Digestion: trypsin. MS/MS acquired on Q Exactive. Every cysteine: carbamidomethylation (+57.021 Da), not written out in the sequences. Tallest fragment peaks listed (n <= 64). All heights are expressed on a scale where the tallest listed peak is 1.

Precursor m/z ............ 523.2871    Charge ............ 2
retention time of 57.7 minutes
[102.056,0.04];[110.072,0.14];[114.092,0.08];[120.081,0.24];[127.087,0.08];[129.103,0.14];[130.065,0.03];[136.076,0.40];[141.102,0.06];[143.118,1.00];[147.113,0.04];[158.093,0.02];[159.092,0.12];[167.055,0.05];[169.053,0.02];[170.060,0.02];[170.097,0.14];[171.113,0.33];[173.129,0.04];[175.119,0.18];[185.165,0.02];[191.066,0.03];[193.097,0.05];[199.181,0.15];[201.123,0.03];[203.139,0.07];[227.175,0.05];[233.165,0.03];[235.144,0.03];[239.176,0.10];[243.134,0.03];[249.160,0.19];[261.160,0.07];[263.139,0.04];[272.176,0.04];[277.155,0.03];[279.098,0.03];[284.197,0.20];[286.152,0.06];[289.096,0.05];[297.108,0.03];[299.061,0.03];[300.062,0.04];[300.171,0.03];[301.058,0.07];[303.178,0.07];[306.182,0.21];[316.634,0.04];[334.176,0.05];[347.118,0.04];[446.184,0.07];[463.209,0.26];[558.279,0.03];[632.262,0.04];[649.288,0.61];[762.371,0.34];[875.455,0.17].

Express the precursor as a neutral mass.
With 1.00728 as the proton mass, (m/z − 1.00728) × 2 = 1044.560 Da.

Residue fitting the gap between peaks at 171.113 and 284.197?
The two peaks differ by 113.084; this matches leucine or isoleucine (L/I), residue mass 113.084.

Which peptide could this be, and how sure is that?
{"GLLLWCQR": 0.99}

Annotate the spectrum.
143.118: a2
158.093: y1-NH3
159.092: imm W
171.113: b2
175.119: y1
199.181: int LL-CO
227.175: int LL
272.176: int LW-CO
284.197: b3
286.152: y2-NH3
289.096: int CQ
300.171: int LW
303.178: y2
316.634: y4-NH3++
347.118: int WC
446.184: y3-NH3
463.209: y3
632.262: y4-NH3
649.288: y4
762.371: y5
875.455: y6